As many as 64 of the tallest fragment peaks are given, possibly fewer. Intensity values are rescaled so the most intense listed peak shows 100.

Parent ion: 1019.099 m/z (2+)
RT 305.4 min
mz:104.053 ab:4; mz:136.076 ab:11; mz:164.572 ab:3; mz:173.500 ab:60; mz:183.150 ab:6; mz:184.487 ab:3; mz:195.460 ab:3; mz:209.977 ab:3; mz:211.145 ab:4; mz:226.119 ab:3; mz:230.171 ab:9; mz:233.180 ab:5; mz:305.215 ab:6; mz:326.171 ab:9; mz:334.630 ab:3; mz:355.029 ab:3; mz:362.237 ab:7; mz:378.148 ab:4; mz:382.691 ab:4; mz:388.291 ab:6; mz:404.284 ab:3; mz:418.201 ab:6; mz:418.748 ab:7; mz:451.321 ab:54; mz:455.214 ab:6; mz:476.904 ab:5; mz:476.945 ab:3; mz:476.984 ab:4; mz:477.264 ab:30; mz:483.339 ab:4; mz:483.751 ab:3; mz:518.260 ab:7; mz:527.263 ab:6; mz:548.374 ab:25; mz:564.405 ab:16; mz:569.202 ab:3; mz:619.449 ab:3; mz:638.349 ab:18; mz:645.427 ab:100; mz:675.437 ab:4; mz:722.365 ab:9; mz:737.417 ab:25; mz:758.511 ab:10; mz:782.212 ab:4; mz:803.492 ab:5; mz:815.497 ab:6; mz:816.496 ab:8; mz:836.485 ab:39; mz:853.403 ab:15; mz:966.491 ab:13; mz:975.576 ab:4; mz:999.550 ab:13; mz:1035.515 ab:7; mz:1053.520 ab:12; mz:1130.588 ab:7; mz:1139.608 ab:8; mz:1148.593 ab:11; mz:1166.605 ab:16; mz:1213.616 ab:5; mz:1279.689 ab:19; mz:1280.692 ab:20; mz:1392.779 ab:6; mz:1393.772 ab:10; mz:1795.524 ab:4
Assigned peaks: {"645.427": "y3", "451.321": "y1", "477.264": "b2", "548.374": "y2", "1280.692": "b10 M+1", "1279.689": "b10", "1166.605": "b9", "853.403": "b6", "966.491": "b7", "1053.520": "b8", "1148.593": "b9-18", "1393.772": "b11 M+1", "758.511": "y4", "722.365": "b5", "362.237": "b1", "1035.515": "b8-18", "305.215": "intact tag", "1392.779": "b11", "183.150": "int(IP-28)", "211.145": "int(IP)", "104.053": "immonium M"}
Best candidate: [TMTpro]-GN[Deamidated]GTSMISLIIPPK[TMTpro] (very high)
Chemical formula: C79[13C]14H159N17[15N]4O26S | Protein match: Eukaryotic peptide chain release factor subunit 1 (Etf1, Q8BWY3) | Species: Mus musculus | Order not shown by the fragments: G3-S5

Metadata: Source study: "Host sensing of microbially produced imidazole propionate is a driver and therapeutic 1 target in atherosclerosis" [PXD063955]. The biological material was derived from Mus musculus. Cleaved with trypsin. MS2 spectra: HCD, acquired on Orbitrap Fusion.